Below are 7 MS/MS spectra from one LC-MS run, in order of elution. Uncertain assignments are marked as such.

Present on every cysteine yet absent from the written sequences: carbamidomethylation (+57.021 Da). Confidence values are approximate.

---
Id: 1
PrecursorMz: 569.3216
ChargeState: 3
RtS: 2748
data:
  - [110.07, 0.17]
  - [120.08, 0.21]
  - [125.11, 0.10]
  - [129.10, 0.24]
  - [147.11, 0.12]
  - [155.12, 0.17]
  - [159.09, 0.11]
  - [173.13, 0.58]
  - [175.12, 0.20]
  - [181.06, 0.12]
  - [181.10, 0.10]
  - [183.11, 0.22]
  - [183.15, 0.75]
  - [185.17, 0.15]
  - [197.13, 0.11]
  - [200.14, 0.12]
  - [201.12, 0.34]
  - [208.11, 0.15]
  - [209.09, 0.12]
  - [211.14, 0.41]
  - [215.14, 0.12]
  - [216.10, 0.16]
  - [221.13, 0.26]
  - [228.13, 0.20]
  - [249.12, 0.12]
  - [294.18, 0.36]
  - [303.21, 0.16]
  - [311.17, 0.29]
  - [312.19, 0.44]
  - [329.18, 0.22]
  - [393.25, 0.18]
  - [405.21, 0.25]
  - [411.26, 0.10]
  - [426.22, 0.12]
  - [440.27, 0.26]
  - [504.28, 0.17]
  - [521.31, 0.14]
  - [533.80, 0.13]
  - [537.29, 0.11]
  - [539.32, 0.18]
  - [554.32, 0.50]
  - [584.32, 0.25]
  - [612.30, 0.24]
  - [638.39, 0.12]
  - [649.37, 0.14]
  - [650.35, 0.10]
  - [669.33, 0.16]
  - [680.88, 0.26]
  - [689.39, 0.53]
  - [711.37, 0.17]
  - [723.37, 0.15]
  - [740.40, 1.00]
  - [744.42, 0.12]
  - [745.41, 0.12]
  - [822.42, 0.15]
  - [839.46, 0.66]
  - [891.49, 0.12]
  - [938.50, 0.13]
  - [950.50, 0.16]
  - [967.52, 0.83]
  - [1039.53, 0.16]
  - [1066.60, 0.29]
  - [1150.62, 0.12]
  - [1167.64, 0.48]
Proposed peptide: unknown

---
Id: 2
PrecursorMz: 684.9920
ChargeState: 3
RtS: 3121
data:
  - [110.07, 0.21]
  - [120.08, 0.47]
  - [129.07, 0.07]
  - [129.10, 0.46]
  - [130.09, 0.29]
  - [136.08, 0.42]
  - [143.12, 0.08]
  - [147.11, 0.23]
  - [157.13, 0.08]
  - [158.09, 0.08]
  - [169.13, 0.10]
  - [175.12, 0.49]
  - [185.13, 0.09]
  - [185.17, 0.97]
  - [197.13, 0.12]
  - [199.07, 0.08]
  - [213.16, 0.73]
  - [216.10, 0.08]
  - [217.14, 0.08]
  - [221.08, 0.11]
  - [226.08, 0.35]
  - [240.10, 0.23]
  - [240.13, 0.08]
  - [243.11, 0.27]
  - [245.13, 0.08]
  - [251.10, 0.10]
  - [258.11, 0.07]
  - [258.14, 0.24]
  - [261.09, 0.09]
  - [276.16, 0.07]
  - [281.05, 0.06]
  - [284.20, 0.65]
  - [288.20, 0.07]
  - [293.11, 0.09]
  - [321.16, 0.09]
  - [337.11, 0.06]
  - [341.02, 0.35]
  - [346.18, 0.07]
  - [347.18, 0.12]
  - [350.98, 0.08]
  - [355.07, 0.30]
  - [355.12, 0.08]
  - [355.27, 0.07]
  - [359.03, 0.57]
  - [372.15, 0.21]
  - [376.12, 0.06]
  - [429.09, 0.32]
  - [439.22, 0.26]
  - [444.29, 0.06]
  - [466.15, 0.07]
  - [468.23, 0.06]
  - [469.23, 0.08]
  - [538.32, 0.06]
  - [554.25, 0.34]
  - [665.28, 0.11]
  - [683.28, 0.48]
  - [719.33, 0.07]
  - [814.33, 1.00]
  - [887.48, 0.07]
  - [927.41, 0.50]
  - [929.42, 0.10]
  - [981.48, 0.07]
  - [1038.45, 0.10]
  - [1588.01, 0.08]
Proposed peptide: VLAVNQENEQLMEDYEK isolated at M+1
Estimated probability: 0.90
Also possible: -
Formula: C87H138N22O33S; Calculated monoisotopic mass: 2050.9517 Da; Matched intensity: 60%; Organism: Homo sapiens
Peaks accounted for:
129.10 → y1-H2O
130.09 → y1-NH3
136.08 → Y immonium
147.11 → y1
157.13 → internal LA-CO
185.13 → internal LA
185.17 → a2
213.16 → b2
217.14 → internal LM-CO
240.10 → internal QE-H2O
243.11 → internal NQ
245.13 → internal LM
258.11 → internal QE
258.14 → y2-H2O
261.09 → internal ME
276.16 → y2
284.20 → b3
293.11 → internal YE
372.15 → internal NQE
376.12 → internal MED
439.22 → y3
554.25 → y4
665.28 → y5-H2O
683.28 → y5
814.33 → y6
927.41 → y7
1038.45 → y8-NH3

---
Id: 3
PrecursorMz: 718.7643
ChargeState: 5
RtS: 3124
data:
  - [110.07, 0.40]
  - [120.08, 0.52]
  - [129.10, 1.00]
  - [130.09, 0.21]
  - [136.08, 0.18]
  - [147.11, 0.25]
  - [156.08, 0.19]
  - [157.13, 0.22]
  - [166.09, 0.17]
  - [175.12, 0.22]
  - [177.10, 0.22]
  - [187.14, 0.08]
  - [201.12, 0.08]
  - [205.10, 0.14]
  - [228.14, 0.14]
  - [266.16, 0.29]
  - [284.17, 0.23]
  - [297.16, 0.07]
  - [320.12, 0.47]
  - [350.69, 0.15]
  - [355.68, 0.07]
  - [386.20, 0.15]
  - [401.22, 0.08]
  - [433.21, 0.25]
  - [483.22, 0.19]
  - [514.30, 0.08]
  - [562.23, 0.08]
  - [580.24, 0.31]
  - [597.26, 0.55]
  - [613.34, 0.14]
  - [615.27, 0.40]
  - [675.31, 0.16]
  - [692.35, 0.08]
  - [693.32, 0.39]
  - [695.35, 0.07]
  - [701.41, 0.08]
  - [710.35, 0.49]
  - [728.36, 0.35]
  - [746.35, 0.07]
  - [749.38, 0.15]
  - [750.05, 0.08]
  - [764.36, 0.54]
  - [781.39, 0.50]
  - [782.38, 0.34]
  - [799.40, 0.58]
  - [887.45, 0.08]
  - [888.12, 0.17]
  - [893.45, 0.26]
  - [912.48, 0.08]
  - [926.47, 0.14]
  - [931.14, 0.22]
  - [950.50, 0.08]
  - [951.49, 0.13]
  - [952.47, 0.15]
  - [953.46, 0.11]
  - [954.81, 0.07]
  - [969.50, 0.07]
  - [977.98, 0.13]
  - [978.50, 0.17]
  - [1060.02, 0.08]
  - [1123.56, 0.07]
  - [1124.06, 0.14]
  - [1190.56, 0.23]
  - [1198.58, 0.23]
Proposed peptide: EGKGENLAIGFDIYKVEENRQYRMHSLQHK
Estimated probability: 0.90
Also possible: -
Formula: C157H245N47O48S; Calculated monoisotopic mass: 3588.7896 Da; Matched intensity: 65%; Organism: Homo sapiens
Peaks accounted for:
110.07 → H immonium
120.08 → F immonium
129.10 → y1-H2O
130.09 → y1-NH3
136.08 → Y immonium
147.11 → y1
177.10 → internal GF-CO
201.12 → internal SL
205.10 → internal GF
228.14 → internal NL
266.16 → y2-H2O
284.17 → y2
297.16 → b3-H2O
320.12 → internal GFD
355.68 → b7-H2O²⁺
483.22 → b5-H2O
597.26 → b6-H2O
615.27 → b6
710.35 → b7-H2O
728.36 → b7
749.38 → y17³⁺
781.39 → b8-H2O
782.38 → b8-NH3
799.40 → b8
893.45 → y21³⁺
912.48 → b9
931.14 → y22³⁺
951.49 → b10-H2O
952.47 → b10-NH3
954.81 → y23³⁺
969.50 → b10
977.98 → y15²⁺
1123.56 → y17²⁺
1124.06 → y17²⁺ M+1

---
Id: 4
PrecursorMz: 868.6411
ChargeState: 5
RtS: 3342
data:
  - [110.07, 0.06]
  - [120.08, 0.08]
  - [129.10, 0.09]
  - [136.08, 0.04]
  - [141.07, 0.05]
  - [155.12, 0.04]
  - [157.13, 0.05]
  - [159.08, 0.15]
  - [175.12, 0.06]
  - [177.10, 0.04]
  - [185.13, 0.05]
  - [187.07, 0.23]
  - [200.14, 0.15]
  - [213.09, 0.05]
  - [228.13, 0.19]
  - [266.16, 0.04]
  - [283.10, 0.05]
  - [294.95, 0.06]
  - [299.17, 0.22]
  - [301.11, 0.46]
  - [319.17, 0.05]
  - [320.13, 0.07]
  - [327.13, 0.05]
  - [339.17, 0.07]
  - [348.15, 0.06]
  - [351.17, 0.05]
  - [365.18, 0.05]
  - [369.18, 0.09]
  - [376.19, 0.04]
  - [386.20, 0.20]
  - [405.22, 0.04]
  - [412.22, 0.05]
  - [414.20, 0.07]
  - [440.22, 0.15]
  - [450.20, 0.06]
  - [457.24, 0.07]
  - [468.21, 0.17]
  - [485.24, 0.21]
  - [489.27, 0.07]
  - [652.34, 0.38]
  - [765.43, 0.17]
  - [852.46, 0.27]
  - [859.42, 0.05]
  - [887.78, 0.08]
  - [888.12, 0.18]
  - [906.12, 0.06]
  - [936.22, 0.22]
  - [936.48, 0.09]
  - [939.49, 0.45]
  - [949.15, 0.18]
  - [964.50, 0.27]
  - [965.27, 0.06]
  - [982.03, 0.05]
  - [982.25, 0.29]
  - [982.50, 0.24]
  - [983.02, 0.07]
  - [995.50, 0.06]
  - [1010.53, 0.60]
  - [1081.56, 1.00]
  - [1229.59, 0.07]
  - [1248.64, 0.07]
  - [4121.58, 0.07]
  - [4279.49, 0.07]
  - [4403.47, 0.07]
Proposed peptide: GENLAIGFDIYKVEEN(+0.98)RQYRMHSLQHKAASSIYINSR
Estimated probability: 0.30
Also possible: GENLAIGFDIYKVEENRQYRMHSLQHKAASSIYINSR isolated at M+1 0.25; GENLAIGFDIYKVEENRQYRMHSLQ(+0.98)HKAASSIYINSR 0.15; GENLAIGFDIYKVEENRQ(+0.98)YRMHSLQHKAASSIYINSR 0.15
Organism: Homo sapiens
Peaks accounted for (top candidate):
110.07 → H immonium
120.08 → F immonium
136.08 → Y immonium
157.13 → internal LA-CO
159.08 → a2
175.12 → y1
185.13 → internal LA
187.07 → b2
200.14 → internal KA
228.13 → internal NL
266.16 → internal HK
283.10 → b3-H2O
299.17 → internal NLA
301.11 → b3
320.13 → internal GFD
376.19 → y3
386.20 → a4
414.20 → b4
457.24 → a5
468.21 → b5-NH3
485.24 → b5
489.27 → y4
652.34 → y5
765.43 → y6
852.46 → y7
887.78 → y22³⁺
888.12 → y22³⁺ M+1
939.49 → y8
1010.53 → y9
1081.56 → y10

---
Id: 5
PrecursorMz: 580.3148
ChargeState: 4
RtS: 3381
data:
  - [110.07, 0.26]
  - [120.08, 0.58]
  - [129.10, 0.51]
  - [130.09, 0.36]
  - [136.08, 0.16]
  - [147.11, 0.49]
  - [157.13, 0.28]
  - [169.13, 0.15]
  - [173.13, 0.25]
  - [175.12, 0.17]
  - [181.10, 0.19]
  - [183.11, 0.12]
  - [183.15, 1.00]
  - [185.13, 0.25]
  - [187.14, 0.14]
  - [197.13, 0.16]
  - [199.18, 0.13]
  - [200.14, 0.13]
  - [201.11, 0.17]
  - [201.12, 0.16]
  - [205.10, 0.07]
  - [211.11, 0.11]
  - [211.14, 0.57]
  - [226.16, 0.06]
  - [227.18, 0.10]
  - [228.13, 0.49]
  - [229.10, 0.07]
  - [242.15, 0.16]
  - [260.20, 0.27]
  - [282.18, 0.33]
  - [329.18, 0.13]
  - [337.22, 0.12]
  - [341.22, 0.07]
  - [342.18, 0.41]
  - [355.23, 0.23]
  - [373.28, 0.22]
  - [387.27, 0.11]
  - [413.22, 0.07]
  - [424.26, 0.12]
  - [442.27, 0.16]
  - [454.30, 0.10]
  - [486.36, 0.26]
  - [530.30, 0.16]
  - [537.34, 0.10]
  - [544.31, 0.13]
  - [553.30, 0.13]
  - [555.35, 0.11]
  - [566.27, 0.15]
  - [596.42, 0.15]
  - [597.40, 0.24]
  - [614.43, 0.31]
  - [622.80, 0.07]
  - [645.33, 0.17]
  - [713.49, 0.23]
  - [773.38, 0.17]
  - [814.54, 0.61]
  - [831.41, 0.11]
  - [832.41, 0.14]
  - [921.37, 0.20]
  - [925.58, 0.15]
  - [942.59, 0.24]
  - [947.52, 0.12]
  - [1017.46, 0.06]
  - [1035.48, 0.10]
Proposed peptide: MPLATSTDHGHNLQTVQLLIK isolated at M+1
Estimated probability: 0.90
Also possible: -
Formula: C101H169N29O31S; Calculated monoisotopic mass: 2316.2260 Da; Matched intensity: 44%; Organism: Homo sapiens
Peaks accounted for:
110.07 → H immonium
129.10 → y1-H2O
130.09 → y1-NH3
147.11 → y1
187.14 → y3²⁺
201.11 → a2
229.10 → b2
260.20 → y2
282.18 → internal PLA
329.18 → internal QTV
341.22 → internal VQL
342.18 → b3
355.23 → internal QLL
373.28 → y3
413.22 → b4
442.27 → internal LQTV
454.30 → internal VQLL
486.36 → y4
597.40 → y5-NH3
614.43 → y5
713.49 → y6
814.54 → y7
925.58 → y8-NH3
942.59 → y8

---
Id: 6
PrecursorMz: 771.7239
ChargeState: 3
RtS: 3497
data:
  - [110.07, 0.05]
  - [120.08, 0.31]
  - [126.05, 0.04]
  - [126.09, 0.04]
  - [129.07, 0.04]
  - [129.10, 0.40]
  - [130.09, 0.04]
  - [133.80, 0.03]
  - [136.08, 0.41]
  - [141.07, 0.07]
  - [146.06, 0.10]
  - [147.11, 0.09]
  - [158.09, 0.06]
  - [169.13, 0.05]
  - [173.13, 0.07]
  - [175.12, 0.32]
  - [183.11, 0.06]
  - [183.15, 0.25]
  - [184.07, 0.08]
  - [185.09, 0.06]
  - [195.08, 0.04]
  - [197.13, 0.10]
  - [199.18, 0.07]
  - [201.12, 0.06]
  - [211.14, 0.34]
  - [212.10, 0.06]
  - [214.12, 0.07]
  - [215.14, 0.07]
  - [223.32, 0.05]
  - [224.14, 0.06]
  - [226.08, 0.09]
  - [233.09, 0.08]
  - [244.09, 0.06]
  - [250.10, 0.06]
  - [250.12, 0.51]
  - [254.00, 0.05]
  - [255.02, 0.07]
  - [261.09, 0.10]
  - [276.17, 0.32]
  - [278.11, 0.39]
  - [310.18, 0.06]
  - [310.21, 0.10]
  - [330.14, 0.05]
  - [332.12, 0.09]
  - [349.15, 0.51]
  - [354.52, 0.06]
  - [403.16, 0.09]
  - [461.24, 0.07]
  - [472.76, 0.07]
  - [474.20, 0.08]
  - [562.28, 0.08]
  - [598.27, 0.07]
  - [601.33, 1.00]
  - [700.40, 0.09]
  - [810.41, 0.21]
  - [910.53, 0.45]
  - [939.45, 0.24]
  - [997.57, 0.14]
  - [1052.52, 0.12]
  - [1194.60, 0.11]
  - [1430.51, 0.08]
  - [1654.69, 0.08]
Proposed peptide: QLMNQSQNEELSPLVPVETR isolated at M+1
Estimated probability: 0.90
Also possible: -
Formula: C97H162N28O35S; Calculated monoisotopic mass: 2311.1478 Da; Matched intensity: 29%; Organism: Homo sapiens
Peaks accounted for:
158.09 → y1-NH3
175.12 → y1
224.14 → b2-H2O
276.17 → y2
310.21 → internal PLV
330.14 → internal NQS
598.27 → b5-NH3
601.33 → y5
700.40 → y6
910.53 → y8
997.57 → y9

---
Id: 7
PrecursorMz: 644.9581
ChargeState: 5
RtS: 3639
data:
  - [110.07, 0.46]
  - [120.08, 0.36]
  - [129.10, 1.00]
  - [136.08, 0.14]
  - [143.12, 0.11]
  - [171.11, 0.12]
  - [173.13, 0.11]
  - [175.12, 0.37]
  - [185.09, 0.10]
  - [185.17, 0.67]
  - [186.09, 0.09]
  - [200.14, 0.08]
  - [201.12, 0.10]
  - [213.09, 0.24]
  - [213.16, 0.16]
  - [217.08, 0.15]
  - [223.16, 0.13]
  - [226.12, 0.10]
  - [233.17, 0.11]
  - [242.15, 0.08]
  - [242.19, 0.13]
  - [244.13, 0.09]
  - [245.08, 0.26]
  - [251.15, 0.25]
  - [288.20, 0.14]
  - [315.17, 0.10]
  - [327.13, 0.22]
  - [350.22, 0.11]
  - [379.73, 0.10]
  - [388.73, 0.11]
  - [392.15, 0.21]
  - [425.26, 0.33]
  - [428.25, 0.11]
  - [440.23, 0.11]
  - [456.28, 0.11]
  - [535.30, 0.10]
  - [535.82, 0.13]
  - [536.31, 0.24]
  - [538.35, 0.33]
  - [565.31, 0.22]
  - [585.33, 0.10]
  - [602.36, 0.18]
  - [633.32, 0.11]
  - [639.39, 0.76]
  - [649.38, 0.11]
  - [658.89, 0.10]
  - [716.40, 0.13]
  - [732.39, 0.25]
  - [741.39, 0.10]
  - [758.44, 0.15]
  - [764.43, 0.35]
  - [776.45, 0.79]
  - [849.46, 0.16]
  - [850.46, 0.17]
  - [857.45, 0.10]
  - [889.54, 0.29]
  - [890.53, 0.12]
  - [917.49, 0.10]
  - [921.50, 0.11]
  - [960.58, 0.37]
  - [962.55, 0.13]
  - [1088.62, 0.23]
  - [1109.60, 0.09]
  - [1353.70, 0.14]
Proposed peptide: VLKDEFLGQVHLKADPDNLQALHTLHLR
Estimated probability: 0.99
Also possible: -
Formula: C145H234N42O41; Calculated monoisotopic mass: 3219.7517 Da; Matched intensity: 75%; Organism: Homo sapiens
Peaks accounted for:
110.07 → H immonium
120.08 → F immonium
143.12 → internal LG-CO
171.11 → internal LG
175.12 → y1
185.09 → internal DP-CO
185.17 → a2
186.09 → internal GQ
200.14 → internal KA
213.09 → internal DP
213.16 → b2
217.08 → internal DE-CO
223.16 → internal HL-CO
242.15 → internal LQ
242.19 → internal LK
244.13 → internal KD
245.08 → internal DE
251.15 → internal HL
288.20 → y2
315.17 → internal KAD
327.13 → internal PDN
350.22 → internal VHL
379.73 → y6-H2O²⁺
388.73 → y6²⁺
392.15 → internal DEF
425.26 → y3
428.25 → internal LKAD
456.28 → b4
535.82 → y9-H2O²⁺
536.31 → y9-NH3²⁺
538.35 → y4
565.31 → b10²⁺
585.33 → b5
639.39 → y5
649.38 → y11-H2O²⁺
732.39 → b6
758.44 → y6-H2O
764.43 → y13²⁺
776.45 → y6
857.45 → y15²⁺
889.54 → y7
921.50 → y16²⁺
960.58 → y8
1088.62 → y9

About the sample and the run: Taxon: Homo sapiens. Cleavage enzyme: trypsin. The peptide ions were fragmented by HCD.